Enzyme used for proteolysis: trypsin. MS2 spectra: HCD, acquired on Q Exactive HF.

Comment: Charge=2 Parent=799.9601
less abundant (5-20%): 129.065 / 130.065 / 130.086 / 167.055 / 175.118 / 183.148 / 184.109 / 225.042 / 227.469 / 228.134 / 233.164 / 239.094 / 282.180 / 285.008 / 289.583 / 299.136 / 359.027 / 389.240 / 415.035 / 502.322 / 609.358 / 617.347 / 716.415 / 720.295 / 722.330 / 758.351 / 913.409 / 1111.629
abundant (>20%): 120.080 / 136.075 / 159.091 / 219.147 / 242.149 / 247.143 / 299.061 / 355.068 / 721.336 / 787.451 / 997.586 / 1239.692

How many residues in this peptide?
It contains 15 residues.

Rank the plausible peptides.
1. VFIGANPLAVDLLEK (prob. 99%)

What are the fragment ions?
imm. F (120.080), internal-GA (129.065), y1-NH3+ (130.086), a2+ (219.147), internal-IGA (242.149), b2+ (247.143), internal-PLA (282.180), y3+ (389.240), y4+ (502.322), internal-PLAVDL (609.358), y5+ (617.347), y6+ (716.415), y7+ (787.451), y9+ (997.586), y10+ (1111.629), y12+ (1239.692)

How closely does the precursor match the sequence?
Calc. m/z 799.9612, error -1.4 ppm.

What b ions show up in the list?
b2.

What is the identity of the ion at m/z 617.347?
It is y5+ at m/z 617.347: the last 5 residues (DLLEK), charge 1+.

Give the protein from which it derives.
Mitogen-activated protein kinase 14 (Mapk14, P47811), residues 273 to 287.